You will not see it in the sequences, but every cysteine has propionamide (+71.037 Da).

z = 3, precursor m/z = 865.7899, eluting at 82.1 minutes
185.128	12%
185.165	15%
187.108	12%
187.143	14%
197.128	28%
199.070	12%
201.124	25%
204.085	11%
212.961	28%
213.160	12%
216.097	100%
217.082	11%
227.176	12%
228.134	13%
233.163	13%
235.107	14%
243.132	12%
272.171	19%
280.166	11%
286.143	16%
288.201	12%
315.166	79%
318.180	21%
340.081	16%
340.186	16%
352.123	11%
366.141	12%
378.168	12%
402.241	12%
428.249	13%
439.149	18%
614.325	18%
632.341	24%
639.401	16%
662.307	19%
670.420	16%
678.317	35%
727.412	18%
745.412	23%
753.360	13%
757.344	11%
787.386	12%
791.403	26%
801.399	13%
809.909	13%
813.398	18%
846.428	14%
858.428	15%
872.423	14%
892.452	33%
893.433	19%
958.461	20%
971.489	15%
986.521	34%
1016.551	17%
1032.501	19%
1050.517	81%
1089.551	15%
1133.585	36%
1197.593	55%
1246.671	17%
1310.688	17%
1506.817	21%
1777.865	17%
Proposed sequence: SQVIGFISQEPVLFGTTIM[Oxidation]ENIR
Probability: 99%
Not ruled out: none
PTMs: oxidation on M19
Elemental formula: C116H187N29O36S
Monoisotopic mass: 2594.3414 Da
Error: +2.5 ppm
Backbone bonds with an ion: 14 of 22
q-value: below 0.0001
Measured neutral mass: 2594.348 Da
Residues the ladder does not order: S1-Q2, G5-F6, S8-E10, P11-V12, G15-T16, M19-E20, I22-R23
Matched peaks:
216.097  b2
1050.517  y9
315.166  b3
1197.593  y10
1133.585  y10-64
678.317  y5
986.521  y9-64
892.452  y7
197.128  int. PV
791.403  y6
201.124  int. IS
632.341  b6
745.412  b7
1506.817  y13
318.180  int. IGF
1032.501  y9-18
614.325  b6-18
727.412  b7-18
1310.688  y11
1246.671  y11-64
1089.551  b10
185.165  int. VI-28
228.134  int. QV
428.249  b4
809.909  y14-17(2+)
402.241  y3
199.070  b2-17
288.201  y2
213.160  int. VI

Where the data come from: The sample originates from Bos taurus. Sample details: strain: German Holstein; material: kidney cortex and medulla; medium: total mixed ration, 15% crude protein. Digestion of the proteins employed trypsin. The mass spectrometer used for acquisition was Q Exactive HF.